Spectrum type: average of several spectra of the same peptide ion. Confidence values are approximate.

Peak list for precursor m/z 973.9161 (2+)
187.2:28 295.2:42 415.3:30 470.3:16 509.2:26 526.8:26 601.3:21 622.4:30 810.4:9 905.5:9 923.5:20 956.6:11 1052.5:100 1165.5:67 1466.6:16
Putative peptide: NGAHELEDGELGEDGEIY 0.90
Monoisotopic mass: 1945.8177 Da
Share of listed intensity explained: 74%
Fragment matches: 295.2 is y2; 509.2 is b5; 622.4 is b6; 923.5 is b9; 1052.5 is b10; 526.8 is b10++; 1165.5 is b11; 1466.6 is b14; 905.5 is b9-H2O

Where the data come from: This one is from Zea mays. Fragmentation method: HCD. Expect fragment mass errors of up to 0.5 m/z.